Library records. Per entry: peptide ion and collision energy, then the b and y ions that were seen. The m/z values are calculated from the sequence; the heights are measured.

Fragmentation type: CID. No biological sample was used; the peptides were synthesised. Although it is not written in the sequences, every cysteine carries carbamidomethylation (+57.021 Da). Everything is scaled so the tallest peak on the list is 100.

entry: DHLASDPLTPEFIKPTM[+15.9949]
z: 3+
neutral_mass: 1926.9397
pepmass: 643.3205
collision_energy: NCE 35
productMz: [183.592, 219.111, 253.093, 267.101, 303.170, 320.140, 364.154, 366.177, 425.209, 437.214, 441.225, 475.733, 489.752, 492.249, 524.246, 524.259, 540.276, 588.780, 596.818, 605.333, 639.273, 662.314, 702.858, 718.856, 736.326, 746.374, 752.401, 781.892, 782.904, 831.430, 838.434, 849.410, 881.444, 906.964, 950.458, 978.496, 1047.510, 1079.544, 1176.553, 1436.706]
rel_int: [1, 1, 4, 1, 1, 1, 5, 5, 4, 4, 2, 30, 100, 10, 4, 4, 22, 8, 4, 15, 1, 5, 2, 18, 4, 4, 6, 5, 5, 3, 11, 27, 20, 11, 33, 18, 1, 1, 1, 1]
annotation: ["b_3++", "b_4++", "b_2+", "y_2+", "y_5++", "b_6++", "y_3+", "b_3+", "b_8++", "b_4+", "y_7++", "b_9++", "y_8++", "y_4+", "b_5+", "b_10++", "y_9++", "b_11++", "y_10++", "y_5+", "b_6+", "b_12++", "y_12++", "b_13++", "b_7+", "y_13++", "y_6+", "y_14++", "b_14++", "b_15++", "y_15++", "b_8+", "y_7+", "y_16++", "b_9+", "y_8+", "b_10+", "y_9+", "b_11+", "b_13+"]

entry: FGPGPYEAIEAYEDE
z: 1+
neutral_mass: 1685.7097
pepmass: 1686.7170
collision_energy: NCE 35
productMz: [555.193, 619.287, 626.230, 748.330, 755.273, 819.367, 868.357, 932.451, 939.394, 1061.494, 1068.437, 1132.531, 1231.500, 1295.594, 1328.553, 1385.574, 1424.637, 1482.627, 1539.649, 1539.664]
rel_int: [1, 3, 1, 7, 2, 13, 2, 34, 2, 27, 4, 47, 1, 56, 11, 4, 39, 100, 69, 69]
annotation: ["y_4+", "b_6+", "y_5+", "b_7+", "y_6+", "b_8+", "y_7+", "b_9+", "y_8+", "b_10+", "y_9+", "b_11+", "y_10+", "b_12+", "y_11+", "y_12+", "b_13+", "y_13+", "y_14+", "b_14+"]

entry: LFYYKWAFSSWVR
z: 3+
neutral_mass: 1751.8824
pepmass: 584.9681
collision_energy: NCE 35
productMz: [175.119, 261.160, 274.153, 274.187, 317.669, 358.194, 391.203, 424.223, 426.722, 451.234, 460.267, 486.753, 519.761, 547.299, 560.287, 587.286, 603.803, 634.331, 647.319, 665.341, 715.381, 740.358, 746.872, 781.399, 820.406, 852.436, 901.461, 972.498, 1038.516, 1119.566, 1166.611, 1206.598, 1293.630, 1329.674, 1479.710]
rel_int: [1, 9, 1, 1, 1, 1, 2, 2, 1, 1, 3, 2, 1, 7, 3, 1, 1, 7, 1, 11, 1, 1, 100, 4, 8, 1, 1, 2, 1, 1, 1, 1, 1, 1, 1]
annotation: ["y_1+", "b_2+", "y_4++", "y_2+", "y_5++", "b_5++", "y_6++", "b_3+", "y_7++", "b_6++", "y_3+", "b_7++", "y_8++", "y_4+", "b_8++", "b_4+", "b_9++", "y_5+", "b_10++", "y_10++", "b_5+", "b_11++", "y_11++", "y_6+", "y_12++", "y_7+", "b_6+", "b_7+", "y_8+", "b_8+", "y_9+", "b_9+", "b_10+", "y_10+", "b_11+"]

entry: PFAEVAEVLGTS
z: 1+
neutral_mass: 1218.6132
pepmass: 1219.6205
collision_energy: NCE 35
productMz: [377.203, 445.208, 476.271, 544.277, 605.314, 615.314, 676.351, 744.356, 775.420, 843.425, 904.462, 956.509, 975.499, 1013.530, 1114.578, 1122.568]
rel_int: [1, 7, 1, 15, 1, 13, 1, 41, 1, 97, 1, 100, 1, 55, 67, 1]
annotation: ["y_4+", "b_4+", "y_5+", "b_5+", "y_6+", "b_6+", "y_7+", "b_7+", "y_8+", "b_8+", "y_9+", "b_9+", "y_10+", "b_10+", "b_11+", "y_11+"]

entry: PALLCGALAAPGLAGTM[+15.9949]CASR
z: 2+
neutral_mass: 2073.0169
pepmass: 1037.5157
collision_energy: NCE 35
productMz: [333.188, 395.265, 493.219, 520.237, 555.296, 568.763, 604.282, 612.317, 640.254, 683.354, 696.342, 731.861, 741.302, 760.371, 796.439, 798.323, 840.387, 867.476, 869.360, 896.929, 938.513, 953.471, 982.444, 988.989, 1092.587, 1136.519, 1205.671, 1207.556, 1276.708, 1278.593, 1333.730, 1391.677, 1434.777, 1462.714, 1519.736, 1581.813, 1679.766, 1741.843, 1792.850, 1812.880, 1899.913, 1905.934]
rel_int: [2, 4, 2, 2, 4, 2, 2, 11, 2, 12, 6, 1, 2, 1, 18, 11, 6, 35, 17, 5, 52, 7, 8, 8, 4, 100, 7, 52, 6, 26, 1, 14, 12, 4, 7, 3, 4, 1, 1, 1, 2, 1]
annotation: ["y_3+", "b_4+", "y_4+", "y_10++", "b_5+", "y_11++", "y_12++", "b_6+", "y_5+", "b_7+", "y_14++", "y_15++", "y_6+", "y_16++", "b_8+", "y_7+", "y_17++", "b_9+", "y_8+", "y_18++", "b_10+", "y_19++", "y_9+", "y_20++", "b_12+", "y_11+", "b_13+", "y_12+", "b_14+", "y_13+", "b_15+", "y_14+", "b_16+", "y_15+", "y_16+", "b_17+", "y_17+", "b_18+", "y_18+", "b_19+", "b_20+", "y_19+"]

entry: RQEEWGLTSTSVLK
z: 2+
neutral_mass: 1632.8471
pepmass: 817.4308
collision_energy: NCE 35
productMz: [260.197, 285.167, 359.265, 368.216, 414.210, 424.758, 446.297, 450.222, 453.269, 500.746, 543.252, 544.262, 546.308, 547.345, 594.786, 634.377, 638.302, 675.351, 687.836, 729.331, 735.425, 744.378, 786.353, 848.509, 899.437, 905.530, 1000.485, 1087.517, 1091.609, 1188.564, 1220.652, 1275.596, 1349.695, 1374.665, 1477.753, 1487.749]
rel_int: [15, 3, 9, 1, 15, 1, 11, 7, 1, 25, 38, 9, 2, 12, 3, 19, 8, 1, 8, 33, 37, 7, 31, 3, 69, 16, 47, 21, 31, 23, 17, 29, 4, 100, 6, 66]
annotation: ["y_2+", "b_2+", "y_3+", "y_7++", "b_3+", "y_8++", "y_4+", "b_7++", "y_9++", "b_8++", "b_4+", "b_9++", "y_10++", "y_5+", "b_10++", "y_6+", "b_11++", "y_12++", "b_12++", "b_5+", "y_7+", "b_13++", "b_6+", "y_8+", "b_7+", "y_9+", "b_8+", "b_9+", "y_10+", "b_10+", "y_11+", "b_11+", "y_12+", "b_12+", "y_13+", "b_13+"]

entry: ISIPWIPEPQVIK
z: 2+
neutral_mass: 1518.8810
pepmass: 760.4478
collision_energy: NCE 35
productMz: [260.197, 314.207, 359.265, 405.740, 411.260, 462.282, 487.324, 555.321, 584.377, 597.340, 603.848, 660.390, 703.906, 710.424, 713.419, 807.476, 810.472, 923.556, 936.519, 1033.572, 1109.635, 1161.630, 1206.688, 1260.699, 1319.772, 1373.783]
rel_int: [1, 1, 1, 1, 1, 1, 1, 1, 2, 2, 100, 13, 1, 11, 1, 1, 51, 6, 1, 1, 2, 1, 13, 1, 1, 1]
annotation: ["y_2+", "b_3+", "y_3+", "y_7++", "b_4+", "y_8++", "y_4+", "y_9++", "y_5+", "b_5+", "y_10++", "y_11++", "y_12++", "b_6+", "y_6+", "b_7+", "y_7+", "y_8+", "b_8+", "b_9+", "y_9+", "b_10+", "y_10+", "b_11+", "y_11+", "b_12+"]

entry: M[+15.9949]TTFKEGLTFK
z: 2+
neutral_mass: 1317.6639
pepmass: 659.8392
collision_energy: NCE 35
productMz: [249.090, 283.171, 294.181, 313.154, 350.138, 395.229, 406.186, 485.274, 497.206, 508.313, 513.252, 535.798, 565.334, 586.322, 625.301, 694.377, 754.344, 811.365, 822.472, 924.450, 969.540, 1025.497, 1070.588, 1171.636, 1172.566]
rel_int: [49, 1, 48, 1, 18, 47, 1, 41, 17, 17, 42, 54, 80, 100, 22, 92, 30, 27, 76, 62, 87, 95, 94, 38, 75]
annotation: ["b_2+", "y_5++", "y_2+", "b_5++", "b_3+", "y_3+", "b_7++", "y_8++", "b_4+", "y_4+", "b_9++", "y_9++", "y_5+", "y_10++", "b_5+", "y_6+", "b_6+", "b_7+", "y_7+", "b_8+", "y_8+", "b_9+", "y_9+", "y_10+", "b_10+"]

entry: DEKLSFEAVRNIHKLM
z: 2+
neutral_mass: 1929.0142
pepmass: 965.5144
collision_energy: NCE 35
productMz: [373.172, 391.237, 486.256, 505.800, 510.256, 528.296, 541.319, 573.288, 588.306, 641.380, 645.328, 679.374, 701.870, 720.356, 722.890, 755.423, 770.399, 779.432, 834.447, 843.480, 849.399, 890.989, 908.001, 911.524, 920.436, 1010.593, 1019.504, 1081.630, 1175.605, 1210.672, 1289.648, 1357.741, 1402.733, 1444.773, 1539.791, 1557.857, 1667.886]
rel_int: [1, 8, 5, 1, 1, 7, 1, 2, 3, 1, 1, 1, 1, 3, 1, 4, 43, 8, 75, 16, 3, 100, 54, 14, 2, 6, 4, 13, 8, 9, 5, 7, 25, 13, 20, 4, 1]
annotation: ["b_3+", "y_3+", "b_4+", "y_8++", "b_9++", "y_4+", "y_9++", "b_5+", "b_10++", "y_5+", "b_11++", "y_11++", "b_12++", "b_6+", "y_12++", "y_6+", "b_13++", "y_13++", "b_14++", "y_14++", "b_7+", "b_15++", "y_15++", "y_7+", "b_8+", "y_8+", "b_9+", "y_9+", "b_10+", "y_10+", "b_11+", "y_11+", "b_12+", "y_12+", "b_13+", "y_13+", "b_14+"]

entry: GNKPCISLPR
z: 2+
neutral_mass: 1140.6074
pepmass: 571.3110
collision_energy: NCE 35
productMz: [172.072, 175.119, 272.172, 293.190, 300.167, 335.671, 373.205, 379.187, 385.256, 397.219, 421.731, 472.288, 485.779, 557.250, 585.372, 670.334, 745.403, 757.366, 842.455, 870.450, 967.503, 970.550]
rel_int: [1, 1, 6, 1, 1, 1, 1, 1, 3, 1, 7, 10, 21, 3, 3, 4, 3, 2, 100, 4, 1, 1]
annotation: ["b_2+", "y_1+", "y_2+", "y_5++", "b_3+", "b_6++", "y_6++", "b_7++", "y_3+", "b_4+", "y_7++", "y_4+", "y_8++", "b_5+", "y_5+", "b_6+", "y_6+", "b_7+", "y_7+", "b_8+", "b_9+", "y_8+"]

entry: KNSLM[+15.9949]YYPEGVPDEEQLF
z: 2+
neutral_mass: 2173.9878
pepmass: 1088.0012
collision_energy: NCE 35
productMz: [330.177, 407.229, 443.261, 536.271, 590.297, 600.274, 665.314, 698.334, 753.360, 780.341, 820.369, 877.394, 884.890, 916.423, 948.920, 976.462, 1013.476, 1033.484, 1142.519, 1162.526, 1199.540, 1259.579, 1298.609, 1395.661, 1422.642, 1510.688, 1585.706, 1639.731, 1732.741, 1768.773, 1845.825, 1896.832, 1932.857]
rel_int: [1, 1, 1, 1, 2, 2, 1, 1, 10, 1, 1, 86, 1, 82, 4, 3, 2, 8, 11, 2, 4, 83, 100, 1, 11, 2, 2, 2, 1, 4, 1, 1, 1]
annotation: ["b_3+", "y_3+", "b_4+", "y_4+", "b_5+", "b_10++", "y_5+", "b_12++", "b_6+", "y_6+", "b_14++", "y_7+", "b_15++", "b_7+", "b_16++", "y_8+", "b_8+", "y_9+", "b_9+", "y_10+", "b_10+", "y_11+", "b_11+", "b_12+", "y_12+", "b_13+", "y_13+", "b_14+", "y_14+", "b_15+", "y_15+", "b_16+", "y_16+"]

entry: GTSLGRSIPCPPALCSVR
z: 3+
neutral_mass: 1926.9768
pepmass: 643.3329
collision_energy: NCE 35
productMz: [246.108, 261.129, 274.187, 330.177, 353.189, 359.193, 361.219, 386.719, 416.214, 435.246, 450.242, 515.261, 521.250, 530.257, 563.787, 572.315, 578.784, 612.314, 634.334, 659.347, 704.374, 705.371, 756.892, 772.431, 784.390, 785.403, 802.424, 827.906, 841.945, 869.484, 877.440, 885.461, 899.477, 1029.515, 1059.507, 1156.560]
rel_int: [1, 1, 1, 1, 1, 2, 1, 4, 1, 3, 100, 39, 3, 5, 12, 2, 99, 4, 29, 2, 7, 2, 2, 42, 2, 17, 10, 4, 5, 2, 1, 14, 30, 25, 2, 7]
annotation: ["b_3+", "y_4++", "y_2+", "b_7++", "y_6++", "b_4+", "y_3+", "b_8++", "b_5+", "b_9++", "y_8++", "b_10++", "y_4+", "y_9++", "b_11++", "b_6+", "y_10++", "b_12++", "y_5+", "b_7+", "b_14++", "y_6+", "y_13++", "b_8+", "b_15++", "y_14++", "y_7+", "b_16++", "y_15++", "b_9+", "b_17++", "y_16++", "y_8+", "b_10+", "y_9+", "y_10+"]

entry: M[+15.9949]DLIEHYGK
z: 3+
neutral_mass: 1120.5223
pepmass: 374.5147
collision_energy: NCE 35
productMz: [147.113, 204.134, 252.632, 263.070, 317.153, 367.198, 373.695, 376.154, 378.173, 430.237, 459.705, 487.751, 488.216, 489.238, 504.257, 618.280, 633.299, 746.383]
rel_int: [27, 100, 13, 28, 47, 15, 7, 1, 1, 99, 1, 94, 94, 17, 42, 7, 17, 3]
annotation: ["y_1+", "y_2+", "y_4++", "b_2+", "y_5++", "y_3+", "y_6++", "b_3+", "b_6++", "y_7++", "b_7++", "y_8++", "b_8++", "b_4+", "y_4+", "b_5+", "y_5+", "y_6+"]

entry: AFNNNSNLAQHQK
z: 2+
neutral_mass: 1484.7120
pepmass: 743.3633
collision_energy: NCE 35
productMz: [219.113, 275.171, 333.156, 412.230, 419.730, 447.199, 463.246, 520.268, 540.289, 561.242, 577.289, 606.281, 611.326, 634.311, 648.274, 670.311, 707.845, 724.410, 762.317, 838.453, 875.401, 925.485, 946.438, 1039.528, 1074.496, 1153.571, 1211.555, 1267.614, 1339.614]
rel_int: [1, 9, 3, 35, 1, 5, 1, 3, 27, 13, 22, 3, 64, 100, 5, 10, 25, 27, 2, 29, 14, 56, 8, 31, 14, 18, 42, 9, 13]
annotation: ["b_2+", "y_2+", "b_3+", "y_3+", "y_7++", "b_4+", "y_8++", "y_9++", "y_4+", "b_5+", "y_10++", "b_11++", "y_5+", "y_11++", "b_6+", "b_12++", "y_12++", "y_6+", "b_7+", "y_7+", "b_8+", "y_8+", "b_9+", "y_9+", "b_10+", "y_10+", "b_11+", "y_11+", "b_12+"]